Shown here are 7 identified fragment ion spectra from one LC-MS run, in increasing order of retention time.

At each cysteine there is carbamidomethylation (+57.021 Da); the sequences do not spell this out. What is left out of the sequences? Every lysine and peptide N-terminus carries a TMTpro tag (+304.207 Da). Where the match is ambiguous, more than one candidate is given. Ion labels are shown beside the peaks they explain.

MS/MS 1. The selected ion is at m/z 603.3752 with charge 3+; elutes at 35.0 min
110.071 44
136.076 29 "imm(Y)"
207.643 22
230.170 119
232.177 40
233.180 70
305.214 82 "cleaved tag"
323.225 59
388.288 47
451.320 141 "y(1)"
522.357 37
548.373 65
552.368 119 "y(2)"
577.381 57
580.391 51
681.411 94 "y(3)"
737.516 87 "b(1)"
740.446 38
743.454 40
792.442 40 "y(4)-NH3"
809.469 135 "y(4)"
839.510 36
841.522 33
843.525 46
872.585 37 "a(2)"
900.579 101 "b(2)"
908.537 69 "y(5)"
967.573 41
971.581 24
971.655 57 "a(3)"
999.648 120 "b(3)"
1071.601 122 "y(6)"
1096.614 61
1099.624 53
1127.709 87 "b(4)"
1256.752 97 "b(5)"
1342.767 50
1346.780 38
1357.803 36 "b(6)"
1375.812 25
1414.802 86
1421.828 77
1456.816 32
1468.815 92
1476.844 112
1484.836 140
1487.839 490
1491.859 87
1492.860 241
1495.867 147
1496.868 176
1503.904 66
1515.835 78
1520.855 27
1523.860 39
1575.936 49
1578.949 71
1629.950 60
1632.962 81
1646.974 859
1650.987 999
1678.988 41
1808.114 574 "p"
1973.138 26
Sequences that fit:
  KYVQETK (99%)
Chemical formula: C64[13C]21H141N13[15N]6O22
Observed mass: 1807.104 Da

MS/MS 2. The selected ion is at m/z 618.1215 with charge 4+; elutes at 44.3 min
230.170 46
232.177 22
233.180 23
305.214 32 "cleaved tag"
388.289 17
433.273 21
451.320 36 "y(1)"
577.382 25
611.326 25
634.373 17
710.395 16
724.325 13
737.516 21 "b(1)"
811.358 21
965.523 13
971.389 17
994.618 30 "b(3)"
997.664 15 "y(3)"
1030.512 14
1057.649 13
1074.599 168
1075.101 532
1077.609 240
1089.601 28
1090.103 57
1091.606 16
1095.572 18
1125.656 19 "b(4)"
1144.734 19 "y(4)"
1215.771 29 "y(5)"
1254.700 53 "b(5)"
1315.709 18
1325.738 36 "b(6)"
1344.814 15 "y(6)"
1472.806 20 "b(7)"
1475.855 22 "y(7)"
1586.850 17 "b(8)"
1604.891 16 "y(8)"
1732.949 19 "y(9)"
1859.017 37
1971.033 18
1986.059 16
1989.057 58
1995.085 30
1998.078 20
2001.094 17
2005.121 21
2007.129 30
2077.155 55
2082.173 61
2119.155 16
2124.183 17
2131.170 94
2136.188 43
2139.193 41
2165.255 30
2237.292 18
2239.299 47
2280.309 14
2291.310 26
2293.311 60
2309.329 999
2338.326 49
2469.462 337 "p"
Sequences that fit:
  KQEMEAFNKK (90%)
Chemical formula: C86[13C]28H189N19[15N]8O29S
Protein: Spectrin beta chain, non-erythrocytic 2 (Sptbn2, Q9QWN8)
Location: 2228-2237
Observed mass: 2468.457 Da

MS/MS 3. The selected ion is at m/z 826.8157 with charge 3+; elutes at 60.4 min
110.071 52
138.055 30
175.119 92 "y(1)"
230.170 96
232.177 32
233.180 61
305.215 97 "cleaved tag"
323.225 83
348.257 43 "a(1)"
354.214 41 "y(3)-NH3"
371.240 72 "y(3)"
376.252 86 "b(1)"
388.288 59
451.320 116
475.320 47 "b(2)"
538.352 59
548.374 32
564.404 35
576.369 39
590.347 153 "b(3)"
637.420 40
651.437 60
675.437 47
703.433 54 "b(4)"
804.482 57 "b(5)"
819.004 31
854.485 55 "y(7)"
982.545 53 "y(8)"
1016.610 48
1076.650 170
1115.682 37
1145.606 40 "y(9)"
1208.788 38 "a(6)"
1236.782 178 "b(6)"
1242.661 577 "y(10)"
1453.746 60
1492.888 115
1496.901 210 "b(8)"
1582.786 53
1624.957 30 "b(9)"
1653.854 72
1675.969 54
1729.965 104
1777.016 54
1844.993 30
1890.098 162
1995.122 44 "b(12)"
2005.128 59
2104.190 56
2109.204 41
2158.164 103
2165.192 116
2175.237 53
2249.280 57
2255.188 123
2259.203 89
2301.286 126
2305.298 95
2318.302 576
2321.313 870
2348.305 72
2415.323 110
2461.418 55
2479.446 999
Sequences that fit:
  AVDLTKPYQNQQLPVR (99%)
Chemical formula: C99[13C]14H186N26[15N]4O31
Protein: Similar to KIAA1128 protein (Predicted), isoform CRA_a (Ccser2, A6K9I4)
Location: 246-261
Observed mass: 2477.425 Da
Probably mixed in: TGLVQNVVSK (2+, m/z 827.01): y(1) 451.320, y(2) 538.352, b(3) 576.369, y(3) 637.420, b(4) 675.437, b(7) 1016.610, b(8) 1115.682

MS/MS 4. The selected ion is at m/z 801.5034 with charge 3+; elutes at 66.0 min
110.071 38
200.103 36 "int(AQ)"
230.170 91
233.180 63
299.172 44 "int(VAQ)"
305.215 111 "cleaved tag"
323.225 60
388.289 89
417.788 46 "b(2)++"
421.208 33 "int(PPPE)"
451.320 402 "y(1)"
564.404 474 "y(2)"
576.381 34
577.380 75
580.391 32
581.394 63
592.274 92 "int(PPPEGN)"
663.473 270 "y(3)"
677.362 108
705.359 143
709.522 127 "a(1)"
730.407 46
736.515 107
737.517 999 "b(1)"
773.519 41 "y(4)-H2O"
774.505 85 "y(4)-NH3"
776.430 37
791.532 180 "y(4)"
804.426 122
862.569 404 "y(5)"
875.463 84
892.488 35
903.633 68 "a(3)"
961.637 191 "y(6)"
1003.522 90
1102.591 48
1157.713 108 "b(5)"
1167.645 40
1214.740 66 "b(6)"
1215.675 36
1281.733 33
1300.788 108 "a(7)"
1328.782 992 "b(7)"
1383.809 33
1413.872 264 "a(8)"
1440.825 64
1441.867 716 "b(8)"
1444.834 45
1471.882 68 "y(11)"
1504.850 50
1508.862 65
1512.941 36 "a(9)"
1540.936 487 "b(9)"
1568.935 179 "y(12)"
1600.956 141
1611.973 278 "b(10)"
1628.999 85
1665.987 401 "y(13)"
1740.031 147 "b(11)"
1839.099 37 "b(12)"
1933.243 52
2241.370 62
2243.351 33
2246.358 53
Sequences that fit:
  KPPPEGNIVAQVIK (99%)
Chemical formula: C92[13C]21H191N21[15N]6O28
Protein: Solute carrier family 15 member 2 (Slc15a2, Q63424)
Location: 244-257
Observed mass: 2401.488 Da

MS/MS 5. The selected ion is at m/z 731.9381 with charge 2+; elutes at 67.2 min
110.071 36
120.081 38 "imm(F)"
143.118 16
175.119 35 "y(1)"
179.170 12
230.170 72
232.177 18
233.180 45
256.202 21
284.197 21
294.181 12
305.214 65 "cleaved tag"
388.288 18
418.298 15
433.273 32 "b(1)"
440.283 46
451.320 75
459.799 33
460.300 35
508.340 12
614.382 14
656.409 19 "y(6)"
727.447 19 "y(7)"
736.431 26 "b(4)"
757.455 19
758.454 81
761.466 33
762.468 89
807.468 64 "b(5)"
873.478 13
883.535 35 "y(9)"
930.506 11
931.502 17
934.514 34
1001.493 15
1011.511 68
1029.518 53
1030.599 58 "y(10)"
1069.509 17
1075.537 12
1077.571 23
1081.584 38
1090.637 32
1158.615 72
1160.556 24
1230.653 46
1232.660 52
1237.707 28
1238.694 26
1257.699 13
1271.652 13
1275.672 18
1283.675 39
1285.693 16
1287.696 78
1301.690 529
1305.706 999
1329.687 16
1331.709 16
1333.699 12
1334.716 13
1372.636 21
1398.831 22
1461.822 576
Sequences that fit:
  QFGVAPLTVAR (90%)
Chemical formula: C61[13C]7H112N16[15N]2O17
Observed mass: 1461.862 Da

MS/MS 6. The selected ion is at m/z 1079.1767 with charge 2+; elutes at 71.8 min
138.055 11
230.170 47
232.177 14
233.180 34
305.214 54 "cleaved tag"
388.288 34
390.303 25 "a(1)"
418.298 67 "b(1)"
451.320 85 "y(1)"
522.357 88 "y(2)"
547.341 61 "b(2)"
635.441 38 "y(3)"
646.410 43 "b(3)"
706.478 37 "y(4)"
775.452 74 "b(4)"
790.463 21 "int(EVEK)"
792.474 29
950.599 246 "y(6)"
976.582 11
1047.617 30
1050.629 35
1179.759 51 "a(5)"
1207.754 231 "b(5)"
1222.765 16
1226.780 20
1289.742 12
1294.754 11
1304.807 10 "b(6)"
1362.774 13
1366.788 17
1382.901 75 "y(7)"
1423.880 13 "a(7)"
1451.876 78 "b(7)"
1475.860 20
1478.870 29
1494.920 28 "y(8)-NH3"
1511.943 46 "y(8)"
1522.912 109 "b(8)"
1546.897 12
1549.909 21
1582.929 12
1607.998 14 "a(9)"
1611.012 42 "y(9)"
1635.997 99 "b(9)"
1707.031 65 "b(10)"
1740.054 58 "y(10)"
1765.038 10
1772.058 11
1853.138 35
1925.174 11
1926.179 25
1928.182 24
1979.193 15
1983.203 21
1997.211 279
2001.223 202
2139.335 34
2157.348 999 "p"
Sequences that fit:
  IEVEKPFAIAK (99%)
Chemical formula: C83[13C]21H172N16[15N]6O25
Protein: Peptidyl-prolyl cis-trans isomerase B (Ppib, P24368)
Location: 205-215
Observed mass: 2156.339 Da

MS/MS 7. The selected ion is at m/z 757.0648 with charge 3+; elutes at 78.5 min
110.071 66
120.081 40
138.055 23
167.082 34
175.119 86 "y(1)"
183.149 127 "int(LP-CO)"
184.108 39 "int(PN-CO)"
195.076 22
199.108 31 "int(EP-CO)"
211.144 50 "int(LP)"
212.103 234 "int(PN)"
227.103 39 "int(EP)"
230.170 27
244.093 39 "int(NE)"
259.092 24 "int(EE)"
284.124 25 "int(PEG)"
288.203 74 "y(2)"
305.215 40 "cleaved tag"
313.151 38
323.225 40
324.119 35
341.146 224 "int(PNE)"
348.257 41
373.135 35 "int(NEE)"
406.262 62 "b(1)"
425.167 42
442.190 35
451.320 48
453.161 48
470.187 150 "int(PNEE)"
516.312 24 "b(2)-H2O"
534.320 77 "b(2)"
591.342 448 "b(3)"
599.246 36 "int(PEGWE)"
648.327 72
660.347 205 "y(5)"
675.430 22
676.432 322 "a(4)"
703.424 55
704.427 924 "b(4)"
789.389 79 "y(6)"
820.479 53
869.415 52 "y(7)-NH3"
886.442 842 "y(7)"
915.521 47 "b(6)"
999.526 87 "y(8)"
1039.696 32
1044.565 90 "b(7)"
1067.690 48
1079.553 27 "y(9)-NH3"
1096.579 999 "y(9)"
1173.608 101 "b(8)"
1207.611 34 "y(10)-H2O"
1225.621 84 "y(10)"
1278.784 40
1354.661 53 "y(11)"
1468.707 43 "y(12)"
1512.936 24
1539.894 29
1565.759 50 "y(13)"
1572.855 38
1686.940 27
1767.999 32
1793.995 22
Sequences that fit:
  TQGLPNEEPLPEGWEIR (99%)
Chemical formula: C95[13C]7H158N24[15N]2O32
Observed mass: 2268.173 Da

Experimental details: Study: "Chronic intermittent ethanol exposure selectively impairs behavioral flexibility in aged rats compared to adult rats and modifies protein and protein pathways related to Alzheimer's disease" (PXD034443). Species of origin: Rattus norvegicus. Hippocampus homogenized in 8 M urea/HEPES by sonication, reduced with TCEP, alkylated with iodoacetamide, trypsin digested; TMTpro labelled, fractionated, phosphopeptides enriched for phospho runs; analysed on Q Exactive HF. Digestion of the proteins employed trypsin. Which instrument? Q Exactive HF.